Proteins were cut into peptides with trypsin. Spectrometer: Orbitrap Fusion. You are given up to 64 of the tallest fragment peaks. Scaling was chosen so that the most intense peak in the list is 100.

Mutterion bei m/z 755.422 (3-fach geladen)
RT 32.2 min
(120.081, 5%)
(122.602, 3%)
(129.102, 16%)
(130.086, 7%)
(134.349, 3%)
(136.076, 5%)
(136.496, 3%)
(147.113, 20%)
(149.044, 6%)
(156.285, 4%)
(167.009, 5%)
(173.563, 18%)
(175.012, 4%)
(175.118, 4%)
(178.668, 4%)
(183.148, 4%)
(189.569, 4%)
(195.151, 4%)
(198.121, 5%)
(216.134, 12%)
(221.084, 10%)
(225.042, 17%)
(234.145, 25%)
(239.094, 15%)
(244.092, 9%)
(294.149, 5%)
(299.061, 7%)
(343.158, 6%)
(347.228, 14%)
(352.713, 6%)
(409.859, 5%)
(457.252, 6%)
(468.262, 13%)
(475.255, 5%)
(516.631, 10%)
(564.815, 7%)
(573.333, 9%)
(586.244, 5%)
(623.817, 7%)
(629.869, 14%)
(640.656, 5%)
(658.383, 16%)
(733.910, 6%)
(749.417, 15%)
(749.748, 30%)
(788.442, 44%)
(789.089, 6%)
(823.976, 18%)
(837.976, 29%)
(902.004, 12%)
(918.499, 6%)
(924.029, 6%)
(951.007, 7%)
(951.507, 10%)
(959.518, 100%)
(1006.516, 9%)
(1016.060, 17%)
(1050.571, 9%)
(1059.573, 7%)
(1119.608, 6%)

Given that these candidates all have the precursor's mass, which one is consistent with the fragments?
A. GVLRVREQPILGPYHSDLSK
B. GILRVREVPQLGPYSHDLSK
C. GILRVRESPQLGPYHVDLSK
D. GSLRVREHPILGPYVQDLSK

The answer is D. Number of matched b and y ions: 7 for A, 7 for B, 8 for C and 17 for D.

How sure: 0.99
Annotated peaks: 129.102 -> y1-H2O; 130.086 -> y1-NH3; 136.076 -> imm Y; 147.113 -> y1; 216.134 -> y2-H2O; 234.145 -> y2; 244.092 -> int(QD); 343.158 -> int(VQD); 347.228 -> y3; 468.262 -> b8(2+); 475.255 -> y8(2+); 564.815 -> b10-NH3(2+); 573.333 -> b10(2+); 629.869 -> b11(2+); 658.383 -> b12(2+); 733.910 -> y13(2+); 749.417 -> p-H2O(3+); 749.748 -> p-NH3(3+); 788.442 -> b14(2+); 837.976 -> b15(2+); 902.004 -> b16(2+); 951.007 -> b17-NH3(2+); 951.507 -> b17-NH3(2+) iso1; 959.518 -> b17(2+); 1006.516 -> y9; 1016.060 -> b18(2+); 1050.571 -> b19-H2O(2+); 1059.573 -> b19(2+); 1119.608 -> y10